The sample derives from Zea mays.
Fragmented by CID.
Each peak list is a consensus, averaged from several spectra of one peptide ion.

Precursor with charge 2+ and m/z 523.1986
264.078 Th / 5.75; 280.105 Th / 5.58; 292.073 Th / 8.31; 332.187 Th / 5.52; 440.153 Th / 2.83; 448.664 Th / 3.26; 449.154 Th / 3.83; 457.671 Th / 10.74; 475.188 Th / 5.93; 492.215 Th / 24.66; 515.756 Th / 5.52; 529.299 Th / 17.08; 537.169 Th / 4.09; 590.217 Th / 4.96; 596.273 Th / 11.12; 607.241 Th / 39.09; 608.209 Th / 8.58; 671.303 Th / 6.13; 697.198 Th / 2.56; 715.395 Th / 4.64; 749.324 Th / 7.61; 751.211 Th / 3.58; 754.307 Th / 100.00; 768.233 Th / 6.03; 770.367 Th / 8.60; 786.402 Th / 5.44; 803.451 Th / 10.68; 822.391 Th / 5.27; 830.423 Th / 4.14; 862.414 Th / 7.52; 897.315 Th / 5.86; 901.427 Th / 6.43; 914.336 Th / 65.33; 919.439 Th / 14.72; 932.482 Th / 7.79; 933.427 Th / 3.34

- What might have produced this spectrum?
  MC[Carbamidomethyl]FDC[Carbamidomethyl]NAK, probability 99%

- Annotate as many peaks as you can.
  754.307 is y6; 914.336 is y7; 607.241 is y5; 492.215 is y4; 457.671 is y7++; 292.073 is b2; 475.188 is y4-NH3; 897.315 is y7-NH3; 264.078 is a2; 332.187 is y3; 590.217 is y5-NH3; 537.169 is int(FDC[Carbamidomethyl]N); 449.154 is y7-NH3++; 448.664 is y7-H2O++

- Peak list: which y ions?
  y3, y4, y5, y6 and y7.

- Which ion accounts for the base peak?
  The ion y6 gives the peak at m/z 754.307; it corresponds to the last 6 residues (FDCNAK), charge 1+.